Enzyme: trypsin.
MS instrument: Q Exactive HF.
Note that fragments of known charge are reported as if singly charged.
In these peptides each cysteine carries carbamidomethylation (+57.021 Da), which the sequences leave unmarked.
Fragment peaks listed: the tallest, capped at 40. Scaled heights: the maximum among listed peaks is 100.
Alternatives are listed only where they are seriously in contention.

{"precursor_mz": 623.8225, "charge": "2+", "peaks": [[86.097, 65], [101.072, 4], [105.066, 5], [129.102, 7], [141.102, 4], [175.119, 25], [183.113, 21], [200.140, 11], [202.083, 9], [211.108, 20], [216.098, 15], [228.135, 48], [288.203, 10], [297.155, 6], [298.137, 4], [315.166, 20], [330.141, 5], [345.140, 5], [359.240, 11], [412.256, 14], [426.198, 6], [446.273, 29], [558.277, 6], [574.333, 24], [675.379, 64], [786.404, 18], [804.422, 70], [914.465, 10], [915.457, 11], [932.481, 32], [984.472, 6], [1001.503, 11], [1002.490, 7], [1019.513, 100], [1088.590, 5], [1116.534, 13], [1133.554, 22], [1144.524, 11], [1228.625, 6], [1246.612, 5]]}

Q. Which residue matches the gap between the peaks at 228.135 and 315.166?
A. The spacing of 87.031 matches serine (S), whose residue mass is 87.032.

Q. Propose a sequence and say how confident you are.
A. INSQETQSAIR
Est. probability: 99%

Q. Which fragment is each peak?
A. y1+ at 175.119, y2+ at 288.203, y3+ at 359.240, y4+ at 446.273, y5+ at 574.333, y6+ at 675.379, y7+ at 804.422, y8+ at 932.481, y9+ at 1019.513, y10+ at 1133.554, b2+ at 228.135, b3+ at 315.166, y7-H2O+ at 786.404, y8-H2O+ at 914.465, y8-NH3+ at 915.457, y9-H2O+ at 1001.503, y9-NH3+ at 1002.490, y10-NH3+ at 1116.534, y10-H2O++ at 558.277, b2-NH3+ at 211.108, b3-H2O+ at 297.155, b3-NH3+ at 298.137, b4-NH3+ at 426.198, a2+ at 200.140, NS internal at 202.083, SQ internal at 216.098, NSQ internal at 330.141, SQE internal at 345.140, imm. L/I at 86.097, imm. Q at 101.072

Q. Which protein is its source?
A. Large ribosomal subunit protein uL4 C-terminal domain-containing protein (BJF96_g1347, A0AA44WRC8), residues 1217 to 1227 (not unique: other genes encoding it, 1).

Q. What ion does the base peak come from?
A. Peak m/z 1019.513 -> y9+: the last 9 residues (SQETQSAIR), charge 1+.

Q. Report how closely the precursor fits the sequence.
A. The theoretical m/z is 623.8229, which gives an error of -0.7 ppm.